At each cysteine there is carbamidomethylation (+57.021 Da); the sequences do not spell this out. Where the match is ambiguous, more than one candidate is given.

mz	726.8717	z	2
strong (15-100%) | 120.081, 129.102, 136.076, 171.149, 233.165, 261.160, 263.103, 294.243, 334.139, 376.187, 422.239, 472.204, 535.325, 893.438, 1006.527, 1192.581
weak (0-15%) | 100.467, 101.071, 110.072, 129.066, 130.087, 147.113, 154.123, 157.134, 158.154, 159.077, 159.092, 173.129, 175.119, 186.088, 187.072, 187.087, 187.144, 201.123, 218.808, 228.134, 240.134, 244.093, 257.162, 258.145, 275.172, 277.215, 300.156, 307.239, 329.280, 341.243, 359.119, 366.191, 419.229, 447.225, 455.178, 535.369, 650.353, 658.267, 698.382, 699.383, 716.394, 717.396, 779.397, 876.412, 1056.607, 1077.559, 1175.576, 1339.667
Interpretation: LFDALNEDLFQK
Assignment confidence: 99%
Modified residues: none
Chemical formula: C67H101N15O21
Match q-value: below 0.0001
From protein: Heat shock 70 kDa protein 13 (Hspa13, Q8BM72)
Species: Mus musculus
Neutral mass: 1451.729 Da
Order taken from the database: none
Interpreted peaks:
mz,ion
101.071,immonium Q
120.081,immonium F
129.102,y1-H2O
130.087,y1-NH3
147.113,y1
159.077,int. DA-CO
187.072,int. DA
228.134,int. LN
233.165,a2
244.093,int. NE
257.162,y2-H2O
258.145,y2-NH3
261.160,b2
263.103,int. FD
275.172,y2
300.156,int. DAL
334.139,int. FDA
359.119,int. NED
376.187,b3
419.229,a4
422.239,y3
447.225,b4
472.204,int. LNED
535.325,y4
650.353,y5
779.397,y6
876.412,y7-NH3
893.438,y7
1006.527,y8
1077.559,y9
1192.581,y10
1339.667,y11

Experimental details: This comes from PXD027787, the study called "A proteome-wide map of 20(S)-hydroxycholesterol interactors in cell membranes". Sample source (organism): Mus musculus. Biotinylated probe pulldowns from NIH3T3 cell lysates; on-bead reduction, alkylation and trypsin digestion; C18 stage-tip desalting; TMT6/TMT10 labelling or label-free; Orbitrap Eclipse with real-time search and Q Exactive HF. Recorded for this sample: strain: NIH3T3; material: cell lysate; extract: biotinylated 20(S)-hydroxycholesterol probe pulldown. Digested with trypsin. MS2 fragmentation method: HCD.